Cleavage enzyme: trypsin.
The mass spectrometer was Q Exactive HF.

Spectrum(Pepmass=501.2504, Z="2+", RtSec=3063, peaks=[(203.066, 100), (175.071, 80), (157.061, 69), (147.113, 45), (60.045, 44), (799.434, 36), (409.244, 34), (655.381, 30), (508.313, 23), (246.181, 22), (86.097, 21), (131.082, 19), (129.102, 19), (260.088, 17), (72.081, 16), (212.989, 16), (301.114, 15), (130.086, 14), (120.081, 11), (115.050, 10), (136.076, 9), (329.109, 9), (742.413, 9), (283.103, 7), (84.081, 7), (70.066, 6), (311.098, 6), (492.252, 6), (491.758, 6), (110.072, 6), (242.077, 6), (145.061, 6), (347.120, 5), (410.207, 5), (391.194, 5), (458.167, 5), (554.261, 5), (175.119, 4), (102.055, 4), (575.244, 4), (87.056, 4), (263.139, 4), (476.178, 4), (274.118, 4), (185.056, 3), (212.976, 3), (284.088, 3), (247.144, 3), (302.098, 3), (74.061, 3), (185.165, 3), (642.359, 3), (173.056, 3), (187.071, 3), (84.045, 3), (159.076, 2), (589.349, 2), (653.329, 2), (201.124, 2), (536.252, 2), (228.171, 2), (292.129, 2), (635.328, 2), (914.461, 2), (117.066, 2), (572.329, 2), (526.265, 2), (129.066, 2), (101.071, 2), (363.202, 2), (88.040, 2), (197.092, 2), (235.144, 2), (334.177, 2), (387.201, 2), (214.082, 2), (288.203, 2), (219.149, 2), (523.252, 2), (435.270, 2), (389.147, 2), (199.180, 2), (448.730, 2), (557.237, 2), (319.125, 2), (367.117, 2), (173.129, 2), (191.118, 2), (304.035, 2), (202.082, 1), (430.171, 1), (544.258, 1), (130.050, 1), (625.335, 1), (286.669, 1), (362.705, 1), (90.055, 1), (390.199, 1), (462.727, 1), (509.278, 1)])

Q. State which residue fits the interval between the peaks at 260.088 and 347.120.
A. The distance between the peaks is 87.032, which fits the residue mass of serine (S), 87.032.

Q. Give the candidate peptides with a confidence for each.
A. SDGSFVYVK - 0.99

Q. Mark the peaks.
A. 203.066 (b2) | 175.071 (a2) | 147.113 (y1) | 60.045 (a1) | 799.434 (y7) | 409.244 (y3) | 655.381 (y5) | 508.313 (y4) | 246.181 (y2) | 129.102 (y1-H2O) | 260.088 (b3) | 72.081 (imm V) | 130.086 (y1-NH3) | 120.081 (imm F) | 136.076 (imm Y) | 329.109 (b4-H2O) | 742.413 (y6) | 84.081 (imm K-NH3) | 242.077 (b3-H2O) | 145.061 (int. GS) | 347.120 (b4) | 410.207 (int. FVY) | 575.244 (b6-H2O) | 263.139 (int. VY) | 476.178 (b5-H2O) | 274.118 (int. GSF-H2O) | 185.056 (b2-H2O) | 247.144 (int. FV) | 173.056 (int. DG) | 228.171 (y2-H2O) | 292.129 (int. GSF) | 914.461 (y8) | 117.066 (int. GS-CO) | 88.040 (imm D) | 235.144 (int. VY-CO) | 334.177 (int. SFV) | 219.149 (int. FV-CO) | 448.730 (y8-H2O^2) | 319.125 (a4) | 362.705 (y6-H2O^2) | 509.278 (int. FVYV)

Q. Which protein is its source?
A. Catalase (CNAG_05256, J9VJW0), residues 209 to 217.

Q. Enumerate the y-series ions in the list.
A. y1, y2, y3, y4, y5, y6, y7 and y8.

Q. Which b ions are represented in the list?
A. b2, b3 and b4.